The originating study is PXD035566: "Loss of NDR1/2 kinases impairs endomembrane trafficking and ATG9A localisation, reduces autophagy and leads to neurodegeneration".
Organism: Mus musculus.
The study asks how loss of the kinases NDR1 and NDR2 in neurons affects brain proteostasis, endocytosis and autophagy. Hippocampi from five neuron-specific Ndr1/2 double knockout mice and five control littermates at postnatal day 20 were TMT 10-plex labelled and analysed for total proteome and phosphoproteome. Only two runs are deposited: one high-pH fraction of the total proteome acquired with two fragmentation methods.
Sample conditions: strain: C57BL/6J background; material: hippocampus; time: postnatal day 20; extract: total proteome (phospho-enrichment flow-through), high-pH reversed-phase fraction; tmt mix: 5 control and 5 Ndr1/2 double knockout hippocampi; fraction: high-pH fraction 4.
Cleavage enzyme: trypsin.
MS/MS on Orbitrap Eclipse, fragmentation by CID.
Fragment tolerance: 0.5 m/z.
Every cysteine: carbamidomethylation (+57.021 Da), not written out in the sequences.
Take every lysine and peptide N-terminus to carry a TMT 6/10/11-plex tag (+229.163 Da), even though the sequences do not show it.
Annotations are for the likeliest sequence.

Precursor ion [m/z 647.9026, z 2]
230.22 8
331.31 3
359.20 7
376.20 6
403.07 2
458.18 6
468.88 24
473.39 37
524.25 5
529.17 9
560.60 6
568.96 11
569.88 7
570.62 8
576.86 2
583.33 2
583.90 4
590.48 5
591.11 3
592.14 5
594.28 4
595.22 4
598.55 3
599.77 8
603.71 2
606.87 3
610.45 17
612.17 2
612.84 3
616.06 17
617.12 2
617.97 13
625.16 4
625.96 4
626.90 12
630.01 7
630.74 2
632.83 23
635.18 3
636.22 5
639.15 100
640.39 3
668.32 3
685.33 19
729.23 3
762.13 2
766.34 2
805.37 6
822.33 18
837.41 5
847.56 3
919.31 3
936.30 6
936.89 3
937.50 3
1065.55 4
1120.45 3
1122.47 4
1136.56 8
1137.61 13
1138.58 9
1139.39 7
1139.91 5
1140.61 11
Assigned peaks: {"y1": 376.20, "y2": 473.39, "y3": 610.45, "y4": 766.34, "y5": 837.41, "y6(2+)": 468.88, "b2": 458.18, "b3": 529.17, "b4": 685.33, "b5": 822.33, "b4-NH3": 668.32, "b5-NH3": 805.37, "parent-H2O(2+)": 639.15}
Possible sequences:
1. EVARHPK [99%]
PTMs: only the fixed ones; Precursor mass error: -1.3 ppm; Explained intensity: 46%; Cleavages seen: 6 of 6; Precursor neutral mass: 1293.791 Da; Residues the ladder does not order: none